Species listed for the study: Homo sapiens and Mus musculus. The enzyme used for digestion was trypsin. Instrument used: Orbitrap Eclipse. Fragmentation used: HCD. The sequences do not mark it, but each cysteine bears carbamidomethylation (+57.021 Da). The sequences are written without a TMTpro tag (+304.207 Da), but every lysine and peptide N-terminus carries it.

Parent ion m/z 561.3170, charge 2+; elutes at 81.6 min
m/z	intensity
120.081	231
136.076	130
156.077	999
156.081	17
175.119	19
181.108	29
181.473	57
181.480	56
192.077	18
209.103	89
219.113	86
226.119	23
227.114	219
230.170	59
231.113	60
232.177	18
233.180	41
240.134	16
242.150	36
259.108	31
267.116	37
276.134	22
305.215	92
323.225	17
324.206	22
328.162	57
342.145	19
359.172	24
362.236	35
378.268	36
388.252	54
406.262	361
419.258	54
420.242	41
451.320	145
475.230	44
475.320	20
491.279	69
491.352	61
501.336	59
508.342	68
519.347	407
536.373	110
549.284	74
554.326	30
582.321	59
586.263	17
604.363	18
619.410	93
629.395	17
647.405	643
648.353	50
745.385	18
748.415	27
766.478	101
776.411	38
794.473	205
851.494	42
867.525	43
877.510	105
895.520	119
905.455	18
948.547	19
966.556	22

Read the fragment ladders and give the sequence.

Neutral precursor mass: 1120.619 Da, from m/z 561.3170 at charge 2+.

For the y series, read from the C-terminus and start from water plus a proton (19.018):
y1 156.077: +137.059 = H
y2 227.114: +71.037 = A
y3 328.162: +101.048 = T
y4 475.230: +147.068 = F
Step from the final y ion to the whole peptide (MH+): 646.40 = tentatively R + W, after taking off the terminal +304.21, order unknown

The b ions, taken from the N-terminus, build up from a proton (1.007):
b1 406.262: +405.255 = T with the terminal +304.21
b2 519.347: +113.085 = L/I
b3 647.405: +128.058 = Q
b4 794.473: +147.068 = F
b5 895.520: +101.047 = T
b6 966.556: +71.036 = A
Delta (MH+ - H2O - last b): 137.06 = H

Match = TLQFTAH, mass (calc.) = 1120.620 Da. Telling L from I takes more than these masses.

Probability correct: 99%
Matched peaks: F immonium at 120.08, y1 at 156.08, y2-H2O at 209.10, y2 at 227.11, LQ internal at 242.15, QF internal at 276.13, whole tag at 305.22, y3 at 328.16, a1 at 378.27, b1 at 406.26, y4 at 475.23, a2 at 491.35, b2-H2O at 501.34, b2 at 519.35, y5-NH3 at 586.26, a3 at 619.41, b3-H2O at 629.40, b3 at 647.41, a4 at 766.48, b4 at 794.47, a5 at 867.53, b5-H2O at 877.51, b5 at 895.52, b6-H2O at 948.55, b6 at 966.56